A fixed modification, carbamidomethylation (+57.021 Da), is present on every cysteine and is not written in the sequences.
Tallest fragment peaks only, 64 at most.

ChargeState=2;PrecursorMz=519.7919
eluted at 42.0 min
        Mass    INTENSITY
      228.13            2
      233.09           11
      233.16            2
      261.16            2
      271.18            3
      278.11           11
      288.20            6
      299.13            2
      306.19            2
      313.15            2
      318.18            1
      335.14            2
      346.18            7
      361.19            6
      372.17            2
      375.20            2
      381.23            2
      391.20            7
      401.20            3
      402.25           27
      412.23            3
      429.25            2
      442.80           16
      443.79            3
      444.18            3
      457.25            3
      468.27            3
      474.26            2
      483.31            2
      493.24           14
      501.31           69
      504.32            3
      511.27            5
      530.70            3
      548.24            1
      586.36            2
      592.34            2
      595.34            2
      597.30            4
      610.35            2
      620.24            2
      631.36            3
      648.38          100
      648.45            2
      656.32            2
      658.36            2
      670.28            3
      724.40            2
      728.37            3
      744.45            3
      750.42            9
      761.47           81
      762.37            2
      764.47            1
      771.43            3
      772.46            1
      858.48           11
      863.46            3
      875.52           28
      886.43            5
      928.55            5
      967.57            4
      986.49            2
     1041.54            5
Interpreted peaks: 288.20 [y2]; 402.25 [y3]; 501.31 [y4]; 648.38 [y5]; 761.47 [y6]; 381.23 [y6(2+)]; 875.52 [y7]; 278.11 [b2]; 391.20 [b3]; 271.18 [y2-NH3]; 483.31 [y4-H2O]; 631.36 [y5-NH3]; 744.45 [y6-NH3]; 858.48 [y7-NH3]; 511.27 [prec-NH3(2+)]; 228.13 [internal-NL]; 361.19 [internal-FVN]
Putative peptide: YNLFVNLR (very strong, 99%)
Mods: none
Error: +3.3 ppm
Bonds covered: 6 of 7
From protein: Gliding motility lipoprotein GldH (gldH, Q8KRP0)
Measured neutral mass: 1037.569 Da
Residues the ladder does not order: L7-R8

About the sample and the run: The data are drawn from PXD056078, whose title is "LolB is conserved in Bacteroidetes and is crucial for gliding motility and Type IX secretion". Source species: Flavobacterium johnsoniae. Digestion: trypsin. The instrument in this experiment was timsTOF Pro.